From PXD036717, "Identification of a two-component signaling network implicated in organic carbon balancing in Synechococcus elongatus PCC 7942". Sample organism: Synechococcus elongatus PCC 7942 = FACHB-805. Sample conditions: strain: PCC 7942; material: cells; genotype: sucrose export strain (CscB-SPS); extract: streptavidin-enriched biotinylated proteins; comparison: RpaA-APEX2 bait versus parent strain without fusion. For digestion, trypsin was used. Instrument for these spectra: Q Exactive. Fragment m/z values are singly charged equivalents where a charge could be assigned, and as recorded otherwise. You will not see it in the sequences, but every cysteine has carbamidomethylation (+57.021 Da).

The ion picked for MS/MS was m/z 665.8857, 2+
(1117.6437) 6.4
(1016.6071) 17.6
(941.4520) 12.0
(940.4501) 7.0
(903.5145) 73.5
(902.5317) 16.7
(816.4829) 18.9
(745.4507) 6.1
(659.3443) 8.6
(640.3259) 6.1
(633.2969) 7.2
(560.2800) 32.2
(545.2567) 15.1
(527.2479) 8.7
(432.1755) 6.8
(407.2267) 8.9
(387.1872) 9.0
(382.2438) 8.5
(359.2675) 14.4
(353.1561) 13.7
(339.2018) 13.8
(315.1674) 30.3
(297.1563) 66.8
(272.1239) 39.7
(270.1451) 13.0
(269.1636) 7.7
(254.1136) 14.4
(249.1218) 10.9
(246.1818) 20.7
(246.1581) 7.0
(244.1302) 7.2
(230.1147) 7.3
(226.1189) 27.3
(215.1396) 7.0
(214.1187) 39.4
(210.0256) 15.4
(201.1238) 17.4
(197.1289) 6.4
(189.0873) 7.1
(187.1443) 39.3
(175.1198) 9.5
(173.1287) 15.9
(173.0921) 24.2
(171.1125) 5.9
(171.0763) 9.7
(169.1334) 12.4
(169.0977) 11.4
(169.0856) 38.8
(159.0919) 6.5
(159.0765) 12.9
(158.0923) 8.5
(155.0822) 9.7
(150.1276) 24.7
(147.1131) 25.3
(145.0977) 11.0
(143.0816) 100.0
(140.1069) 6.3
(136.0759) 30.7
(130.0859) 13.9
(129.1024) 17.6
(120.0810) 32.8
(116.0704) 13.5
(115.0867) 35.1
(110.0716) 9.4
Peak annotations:
a2: 115.0867
y1-18: 129.1024
y1-17: 130.0859
b2: 143.0816
y1: 147.1131
b3: 214.1187
internal AAT-18: 226.1189
internal AAT: 244.1302
y2: 246.1818
b4-18: 297.1563
b4: 315.1674
y3: 359.2675
internal ISAN(+0.98): 387.1872
y7: 745.4507
y8: 816.4829
y9: 903.5145
y10: 1016.6071
y11: 1117.6437
Matches: {"AAATISAN(+0.98)SALIVK": "highly likely"}
Modifications: deamidation on N8; Error: +4.9 ppm; Bonds covered: 9 of 13; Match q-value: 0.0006; Protein's organism: Synechococcus sp.